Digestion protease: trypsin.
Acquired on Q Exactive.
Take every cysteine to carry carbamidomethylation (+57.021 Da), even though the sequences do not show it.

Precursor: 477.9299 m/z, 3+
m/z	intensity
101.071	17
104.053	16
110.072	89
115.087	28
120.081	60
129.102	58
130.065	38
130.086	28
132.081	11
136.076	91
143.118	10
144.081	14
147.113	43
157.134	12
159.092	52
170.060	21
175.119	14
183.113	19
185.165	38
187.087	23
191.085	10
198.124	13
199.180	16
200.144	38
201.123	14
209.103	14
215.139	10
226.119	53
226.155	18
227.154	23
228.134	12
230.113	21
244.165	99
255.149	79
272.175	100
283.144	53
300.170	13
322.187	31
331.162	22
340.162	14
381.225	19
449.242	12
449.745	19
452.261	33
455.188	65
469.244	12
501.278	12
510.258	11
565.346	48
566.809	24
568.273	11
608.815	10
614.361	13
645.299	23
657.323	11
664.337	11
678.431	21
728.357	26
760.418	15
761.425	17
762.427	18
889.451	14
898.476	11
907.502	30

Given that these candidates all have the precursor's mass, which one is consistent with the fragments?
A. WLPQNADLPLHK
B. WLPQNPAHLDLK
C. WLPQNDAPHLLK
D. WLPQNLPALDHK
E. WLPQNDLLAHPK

E, that is, WLPQNDLLAHPK. b and y ions matched: 4 for A, 4 for B, 5 for C, 4 for D and 9 for E.

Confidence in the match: 0.99
Ion assignments:
| m/z | ion |
|---|---|
| 147.113 | y1 |
| 244.165 | y2 |
| 381.225 | y3 |
| 452.261 | y4 |
| 565.346 | y5 |
| 678.431 | y6 |
| 907.502 | y8 |
| 566.809 | y10++ |
| 300.170 | b2 |
| 129.102 | y1-H2O |
| 130.086 | y1-NH3 |
| 226.155 | y2-H2O |
| 272.175 | a2 |
| 322.187 | internal LAH |
| 340.162 | internal PQN |
| 455.188 | internal PQND |
| 568.273 | internal PQNDL |
| 101.071 | imm Q |
| 110.072 | imm H |
| 159.092 | imm W |